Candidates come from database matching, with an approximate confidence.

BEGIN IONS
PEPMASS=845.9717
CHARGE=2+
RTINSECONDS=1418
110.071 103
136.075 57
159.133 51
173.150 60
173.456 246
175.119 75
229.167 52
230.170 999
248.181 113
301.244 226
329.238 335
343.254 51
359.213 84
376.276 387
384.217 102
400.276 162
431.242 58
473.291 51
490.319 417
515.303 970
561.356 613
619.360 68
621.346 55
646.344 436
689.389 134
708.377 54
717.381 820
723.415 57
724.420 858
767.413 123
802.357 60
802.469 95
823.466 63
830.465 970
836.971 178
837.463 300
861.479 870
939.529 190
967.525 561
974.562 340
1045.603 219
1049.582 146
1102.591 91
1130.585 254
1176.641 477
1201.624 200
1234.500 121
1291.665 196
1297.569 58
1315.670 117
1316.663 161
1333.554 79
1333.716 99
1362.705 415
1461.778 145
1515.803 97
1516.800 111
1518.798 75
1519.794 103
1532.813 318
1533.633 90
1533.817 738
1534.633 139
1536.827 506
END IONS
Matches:
1) (tmt)-VADMALHYANK(tmt) (firm)
Chemical formula: C70[13C]8H125N17[15N]2O20S | Mass error: +0.6 ppm | Explained intensity: 75% | Bond coverage: 10 of 10 | Taxon: Homo sapiens | Measured neutral mass: 1689.929 Da
What each peak is: 110.071 -> imm. H; 136.075 -> imm. Y; 230.170 -> tag ion; 301.244 -> a1; 329.238 -> b1; 376.276 -> y1; 400.276 -> b2; 431.242 -> y5++; 473.291 -> y2-NH3; 490.319 -> y2; 515.303 -> b3; 561.356 -> y3; 646.344 -> b4; 689.389 -> a5; 717.381 -> b5; 724.420 -> y4; 802.469 -> a6; 830.465 -> b6; 836.971 -> parent-H2O++; 837.463 -> parent-NH3++; 861.479 -> y5; 939.529 -> a7; 967.525 -> b7; 974.562 -> y6; 1045.603 -> y7; 1102.591 -> a8; 1130.585 -> b8; 1176.641 -> y8; 1201.624 -> b9; 1291.665 -> y9; 1315.670 -> b10; 1316.663 -> b10 M+1; 1362.705 -> y10

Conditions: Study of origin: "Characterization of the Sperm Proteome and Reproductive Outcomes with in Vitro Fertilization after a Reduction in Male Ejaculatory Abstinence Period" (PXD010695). The sample analysed here came from Homo sapiens. Digestion protease: trypsin. The instrument in this experiment was Orbitrap Fusion; ions were fragmented by HCD.